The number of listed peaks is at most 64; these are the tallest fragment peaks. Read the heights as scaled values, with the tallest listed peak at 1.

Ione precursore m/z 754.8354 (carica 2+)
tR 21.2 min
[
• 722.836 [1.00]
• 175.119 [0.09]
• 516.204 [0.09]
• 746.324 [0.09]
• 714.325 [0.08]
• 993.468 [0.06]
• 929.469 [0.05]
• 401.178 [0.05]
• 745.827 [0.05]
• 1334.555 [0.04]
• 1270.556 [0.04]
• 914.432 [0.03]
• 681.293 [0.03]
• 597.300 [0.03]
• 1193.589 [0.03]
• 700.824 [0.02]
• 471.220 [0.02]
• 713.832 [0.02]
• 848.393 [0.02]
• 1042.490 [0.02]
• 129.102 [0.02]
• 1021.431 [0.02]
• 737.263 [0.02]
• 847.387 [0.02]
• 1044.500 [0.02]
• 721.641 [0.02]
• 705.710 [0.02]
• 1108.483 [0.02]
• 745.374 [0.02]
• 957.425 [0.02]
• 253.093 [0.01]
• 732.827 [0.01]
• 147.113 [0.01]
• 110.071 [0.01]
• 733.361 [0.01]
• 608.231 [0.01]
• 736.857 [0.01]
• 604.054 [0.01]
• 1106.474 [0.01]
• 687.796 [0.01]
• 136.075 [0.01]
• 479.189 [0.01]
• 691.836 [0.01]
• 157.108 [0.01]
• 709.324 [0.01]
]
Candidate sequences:
* REDDTSGM(ox)LPTDR - fairly confident
Calculated monoisotopic mass: 1507.6573 Da
Mass error: -0.7 ppm
Matched intensity: 75%
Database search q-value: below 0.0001
From protein: LIM domain only 7 (Lmo7, A0AAQ4VMW3)
Residues: 1443-1455
Species: Mus musculus
Order taken from the database: R1-D3, T5-L9, P10-D12
Identified fragments:
[
• 722.836 [1.00] parent-CH4SO++
• 175.119 [0.09] y1
• 516.204 [0.09] b4
• 746.324 [0.09] parent-NH3++
• 714.325 [0.08] ?
• 993.468 [0.06] y9
• 929.469 [0.05] y9-CH4SO
• 401.178 [0.05] b3
• 745.827 [0.05] parent-H2O++
• 1334.555 [0.04] b12
• 1270.556 [0.04] b12-CH4SO
• 914.432 [0.03] ?
• 681.293 [0.03] ?
• 597.300 [0.03] ?
• 1193.589 [0.03] ?
• 700.824 [0.02] ?
• 471.220 [0.02] y4-NH3
• 713.832 [0.02] ?
• 848.393 [0.02] ?
• 1042.490 [0.02] ?
• 129.102 [0.02] ?
• 1021.431 [0.02] b9
• 737.263 [0.02] ?
• 847.387 [0.02] ?
• 1044.500 [0.02] y10-CH4SO
• 721.641 [0.02] ?
• 705.710 [0.02] ?
• 1108.483 [0.02] y10
• 745.374 [0.02] ?
• 957.425 [0.02] b9-CH4SO
• 253.093 [0.01] ?
• 732.827 [0.01] ?
• 147.113 [0.01] ?
• 110.071 [0.01] ?
• 733.361 [0.01] ?
• 608.231 [0.01] ?
• 736.857 [0.01] ?
• 604.054 [0.01] ?
• 1106.474 [0.01] ?
• 687.796 [0.01] ?
• 136.075 [0.01] ?
• 479.189 [0.01] ?
• 691.836 [0.01] ?
• 157.108 [0.01] y1-H2O
• 709.324 [0.01] ?
]

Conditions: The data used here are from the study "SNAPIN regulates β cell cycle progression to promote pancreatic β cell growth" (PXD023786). Sample from Mus musculus. Sample details: strain: Min6; material: pancreatic beta cell line cells; treatment: anti-Flag pull-down; extract: Flag immunoprecipitation eluate. Protein cleavage by trypsin. Which instrument and fragmentation? Orbitrap Fusion Lumos and HCD.